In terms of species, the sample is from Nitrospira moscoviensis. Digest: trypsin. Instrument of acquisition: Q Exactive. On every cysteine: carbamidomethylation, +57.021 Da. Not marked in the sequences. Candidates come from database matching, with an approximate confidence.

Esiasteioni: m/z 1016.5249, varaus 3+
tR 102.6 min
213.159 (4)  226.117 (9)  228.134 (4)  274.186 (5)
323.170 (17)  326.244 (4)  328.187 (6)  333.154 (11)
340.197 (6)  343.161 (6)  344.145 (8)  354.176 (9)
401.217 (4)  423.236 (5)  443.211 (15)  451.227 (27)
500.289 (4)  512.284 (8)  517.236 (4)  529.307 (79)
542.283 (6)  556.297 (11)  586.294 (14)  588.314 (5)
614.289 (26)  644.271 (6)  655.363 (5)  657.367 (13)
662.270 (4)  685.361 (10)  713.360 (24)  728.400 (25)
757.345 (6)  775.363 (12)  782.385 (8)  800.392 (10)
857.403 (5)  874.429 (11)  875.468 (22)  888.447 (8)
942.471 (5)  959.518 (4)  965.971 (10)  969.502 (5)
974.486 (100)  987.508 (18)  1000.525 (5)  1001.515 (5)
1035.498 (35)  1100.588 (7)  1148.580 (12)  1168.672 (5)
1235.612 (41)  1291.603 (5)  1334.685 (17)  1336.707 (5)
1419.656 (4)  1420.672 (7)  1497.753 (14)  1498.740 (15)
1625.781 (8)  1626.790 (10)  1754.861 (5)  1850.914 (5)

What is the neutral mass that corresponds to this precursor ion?
It is 3046.553 Da, since (m/z − 1.00728) × 3 gives that value.

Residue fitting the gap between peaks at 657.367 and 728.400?
Here the gap is 71.033, a match for alanine (A) with its residue mass of 71.037.

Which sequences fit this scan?
FGQVDDLVLIPPQQYVSLCFAQPGTVR [99%]

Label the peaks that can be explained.
213.159 -> LV internal, 226.117 -> PQ internal, 228.134 -> QV internal, 274.186 -> y_2, 323.170 -> PPQ internal, 326.244 -> LVL internal, 328.187 -> DLV internal, 333.154 -> b_3, 343.161 -> QVD internal, 344.145 -> DDL internal, 354.176 -> PQQ internal, 443.211 -> VDDL internal, 451.227 -> PPQQ internal, 512.284 -> y_5-NH3, 517.236 -> PQQY internal, 529.307 -> y_5, 614.289 -> PPQQY internal, 644.271 -> b_6-H2O, 657.367 -> y_6, 662.270 -> b_6, 713.360 -> PPQQYV internal, 728.400 -> y_7, 757.345 -> b_7-H2O, 775.363 -> b_7, 857.403 -> b_8-NH3, 874.429 -> b_8, 875.468 -> y_8, 959.518 -> a_9, 965.971 -> y_17-NH3^2+, 969.502 -> b_9-H2O, 974.486 -> y_17^2+, 987.508 -> b_9, 1035.498 -> y_9, 1100.588 -> b_10, 1148.580 -> y_10, 1235.612 -> y_11, 1334.685 -> y_12, 1497.753 -> y_13, 1850.914 -> y_16

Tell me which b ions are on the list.
b3, b6, b7, b8, b9 and b10.

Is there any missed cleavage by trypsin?
None.

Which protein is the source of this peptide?
EfeO-type cupredoxin-like domain-containing protein (NITMOv2_4044, A0A0K2GHJ8), residues 87 to 113.

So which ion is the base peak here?
m/z 974.486 is due to y_17^2+, that is, the last 17 residues (PPQQYVSLCFAQPGTVR), charge 2+.